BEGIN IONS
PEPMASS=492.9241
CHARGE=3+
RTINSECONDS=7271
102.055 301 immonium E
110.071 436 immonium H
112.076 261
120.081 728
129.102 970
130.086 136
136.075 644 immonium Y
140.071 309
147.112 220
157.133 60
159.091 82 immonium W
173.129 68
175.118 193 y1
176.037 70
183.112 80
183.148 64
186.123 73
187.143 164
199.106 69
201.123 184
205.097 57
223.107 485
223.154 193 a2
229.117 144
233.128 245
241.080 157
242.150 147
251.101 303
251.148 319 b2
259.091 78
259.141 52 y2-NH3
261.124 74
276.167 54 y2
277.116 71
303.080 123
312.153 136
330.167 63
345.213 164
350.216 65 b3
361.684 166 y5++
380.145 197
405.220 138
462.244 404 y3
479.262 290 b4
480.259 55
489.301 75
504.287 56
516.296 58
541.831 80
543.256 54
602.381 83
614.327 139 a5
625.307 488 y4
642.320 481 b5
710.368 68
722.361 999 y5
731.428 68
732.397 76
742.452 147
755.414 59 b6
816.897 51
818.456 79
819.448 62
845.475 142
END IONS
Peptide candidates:
  HLVEYLPYWTR | secure, 99%
Modifications: none; Calculated monoisotopic mass: 1475.7561 Da; Precursor error: -3.8 ppm; Intensity explained: 43%; Bonds covered: 9 of 10; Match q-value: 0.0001; Protein's organism: Saccharomyces cerevisiae; Observed mass: 1475.750 Da

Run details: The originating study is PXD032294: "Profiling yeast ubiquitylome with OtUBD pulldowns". The sample was sourced from Saccharomyces cerevisiae. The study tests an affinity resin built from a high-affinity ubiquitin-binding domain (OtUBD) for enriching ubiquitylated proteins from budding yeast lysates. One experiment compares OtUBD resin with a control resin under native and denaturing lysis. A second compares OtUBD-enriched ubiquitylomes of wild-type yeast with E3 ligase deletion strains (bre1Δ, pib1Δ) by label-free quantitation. Sample details: material: whole cell lysate, affinity pulldown eluate; medium: YPD; time: mid-exponential phase. enzyme=trypsin. Recorded on Q Exactive.